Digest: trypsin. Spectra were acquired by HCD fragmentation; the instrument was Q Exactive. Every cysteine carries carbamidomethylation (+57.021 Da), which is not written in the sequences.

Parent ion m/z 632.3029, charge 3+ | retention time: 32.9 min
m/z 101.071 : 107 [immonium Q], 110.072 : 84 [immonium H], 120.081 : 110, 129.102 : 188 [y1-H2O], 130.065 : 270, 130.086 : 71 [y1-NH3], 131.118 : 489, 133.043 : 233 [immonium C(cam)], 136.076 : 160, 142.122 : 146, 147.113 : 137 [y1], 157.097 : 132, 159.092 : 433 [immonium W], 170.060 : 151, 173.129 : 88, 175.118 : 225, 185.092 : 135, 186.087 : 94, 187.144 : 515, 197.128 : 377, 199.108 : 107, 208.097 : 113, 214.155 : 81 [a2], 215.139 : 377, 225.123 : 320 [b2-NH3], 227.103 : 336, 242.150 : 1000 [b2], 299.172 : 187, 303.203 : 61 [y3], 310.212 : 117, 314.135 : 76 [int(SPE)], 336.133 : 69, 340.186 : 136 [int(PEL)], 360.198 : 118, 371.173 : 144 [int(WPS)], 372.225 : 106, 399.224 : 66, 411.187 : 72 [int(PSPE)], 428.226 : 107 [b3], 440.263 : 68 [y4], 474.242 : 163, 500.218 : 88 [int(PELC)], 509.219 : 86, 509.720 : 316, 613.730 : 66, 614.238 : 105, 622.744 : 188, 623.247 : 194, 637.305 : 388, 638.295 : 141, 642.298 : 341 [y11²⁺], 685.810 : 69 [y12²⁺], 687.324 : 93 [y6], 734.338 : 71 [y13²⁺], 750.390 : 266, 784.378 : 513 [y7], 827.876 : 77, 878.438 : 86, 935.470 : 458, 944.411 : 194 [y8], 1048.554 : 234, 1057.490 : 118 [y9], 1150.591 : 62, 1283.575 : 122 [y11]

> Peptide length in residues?
16 residues in total.

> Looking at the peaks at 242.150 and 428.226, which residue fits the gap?
Difference 186.076, in line with tryptophan (W) (residue mass 186.079).

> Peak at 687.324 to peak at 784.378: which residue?
That is a gap of 97.054, so it matches proline (P) (residue mass 97.053).

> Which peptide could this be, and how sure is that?
IQWPSPELCPSCHGVK
How sure: 99%

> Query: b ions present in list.
b2 and b3.

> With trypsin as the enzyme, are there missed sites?
Zero.